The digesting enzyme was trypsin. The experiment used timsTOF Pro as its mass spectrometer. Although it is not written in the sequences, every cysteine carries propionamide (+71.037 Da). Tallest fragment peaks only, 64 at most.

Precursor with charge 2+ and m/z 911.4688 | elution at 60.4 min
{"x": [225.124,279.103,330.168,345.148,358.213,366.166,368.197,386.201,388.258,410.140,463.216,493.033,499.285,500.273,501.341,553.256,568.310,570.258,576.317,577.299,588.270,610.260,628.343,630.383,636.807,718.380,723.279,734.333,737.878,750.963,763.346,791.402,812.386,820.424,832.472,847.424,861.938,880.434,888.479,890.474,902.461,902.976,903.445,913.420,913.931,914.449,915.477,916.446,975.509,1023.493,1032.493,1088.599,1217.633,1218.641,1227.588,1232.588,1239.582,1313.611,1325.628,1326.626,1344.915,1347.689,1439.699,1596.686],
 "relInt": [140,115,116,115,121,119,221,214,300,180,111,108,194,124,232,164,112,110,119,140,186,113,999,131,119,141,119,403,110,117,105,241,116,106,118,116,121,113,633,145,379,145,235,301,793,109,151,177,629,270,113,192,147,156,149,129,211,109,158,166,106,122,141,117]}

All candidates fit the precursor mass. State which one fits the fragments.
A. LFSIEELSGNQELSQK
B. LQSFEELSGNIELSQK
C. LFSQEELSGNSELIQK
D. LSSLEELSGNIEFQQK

Option C. Matched b and y ions per candidate: 3 for A, 6 for B, 10 for C and 1 for D.

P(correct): 0.99
Ion assignments: [(330.168, "int(ELS)"), (388.258, "y3"), (501.341, "y4"), (588.270, "b5-NH3"), (630.383, "y5"), (734.333, "b6"), (737.878, "y13^2"), (847.424, "b7"), (888.479, "y8"), (902.461, "parent-H2O^2"), (916.446, "b8-H2O"), (975.509, "y9"), (1088.599, "y10"), (1217.633, "y11"), (1218.641, "y11 iso1")]